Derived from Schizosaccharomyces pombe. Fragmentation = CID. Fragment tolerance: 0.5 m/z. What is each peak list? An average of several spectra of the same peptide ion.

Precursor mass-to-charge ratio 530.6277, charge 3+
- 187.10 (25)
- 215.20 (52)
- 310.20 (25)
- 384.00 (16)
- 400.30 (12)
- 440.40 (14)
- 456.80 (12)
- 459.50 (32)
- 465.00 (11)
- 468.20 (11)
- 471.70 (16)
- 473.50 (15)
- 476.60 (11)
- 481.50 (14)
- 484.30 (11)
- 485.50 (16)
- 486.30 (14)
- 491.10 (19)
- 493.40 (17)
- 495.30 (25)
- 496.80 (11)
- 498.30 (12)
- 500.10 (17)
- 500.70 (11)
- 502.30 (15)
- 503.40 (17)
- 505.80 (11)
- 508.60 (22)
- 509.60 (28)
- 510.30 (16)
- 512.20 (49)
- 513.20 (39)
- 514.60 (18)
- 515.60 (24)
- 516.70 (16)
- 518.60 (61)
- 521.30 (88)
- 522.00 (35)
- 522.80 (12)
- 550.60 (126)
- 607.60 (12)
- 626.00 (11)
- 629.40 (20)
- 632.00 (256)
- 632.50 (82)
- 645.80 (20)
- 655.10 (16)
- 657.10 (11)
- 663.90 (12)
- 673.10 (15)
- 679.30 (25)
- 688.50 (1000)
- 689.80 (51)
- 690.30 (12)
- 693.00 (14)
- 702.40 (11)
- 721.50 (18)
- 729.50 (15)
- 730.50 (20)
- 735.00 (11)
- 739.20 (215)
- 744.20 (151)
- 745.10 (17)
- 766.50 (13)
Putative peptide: ITLYGYLHGTNLPK (0.99)
Modifications: none
Chemical formula: C75H116N18O20
Monoisotopic mass: 1588.8613 Da
Matched intensity: 58%
Bond coverage: 5 of 13
Fragment annotation:
- a2, 187.10
- b2, 215.20
- b3-H2O, 310.20
- y12+++, 459.50
- y9++, 522.00
- y10++, 550.60
- y11++, 632.00
- y12++, 688.50
- y13++, 739.20